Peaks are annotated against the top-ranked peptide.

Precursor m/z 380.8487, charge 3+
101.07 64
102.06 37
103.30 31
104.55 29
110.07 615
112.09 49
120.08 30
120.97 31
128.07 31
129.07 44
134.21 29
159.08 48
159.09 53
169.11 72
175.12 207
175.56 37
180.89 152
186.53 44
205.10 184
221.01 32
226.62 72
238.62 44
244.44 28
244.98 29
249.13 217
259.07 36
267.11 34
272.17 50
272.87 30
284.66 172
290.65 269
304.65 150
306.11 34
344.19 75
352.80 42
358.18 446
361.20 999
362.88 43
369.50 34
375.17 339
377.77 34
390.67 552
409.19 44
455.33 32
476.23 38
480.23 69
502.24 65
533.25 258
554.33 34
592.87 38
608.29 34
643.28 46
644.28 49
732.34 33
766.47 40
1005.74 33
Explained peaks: y1 +R (175.12) | y2 +W (361.20) | y3 +D (476.23) | y3 2+ (238.62) | y4 +G (533.25) | y6 +AQ (732.34) | y8 2+ +RD (502.24) | b3 +HRD (409.19) | b3 2+ (205.10) | b4 +A (480.23) | b5 +Q (608.29) | b5 2+ (304.65) | b7 2+ +GD (390.67) | y5-NH3 (644.28) | prec-NH3 3+ (375.17) | imm(Q) (101.07) | imm(H) (110.07) | imm(R-NH3) (112.09) | imm(W) (159.09)
Shortlist:
1) HRDAQGDWR: 99%
Mods: none
Error: +1.9 ppm
Share of listed intensity explained: 60%
Bonds covered: 7 of 8
Residues whose order the peaks leave open: R2-D3

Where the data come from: The material is from Homo sapiens. The sample: strain: U2OS; material: cells; method: Q Exactive HF; fraction: F1. The digesting enzyme was trypsin. Fragmentation was carried out by HCD.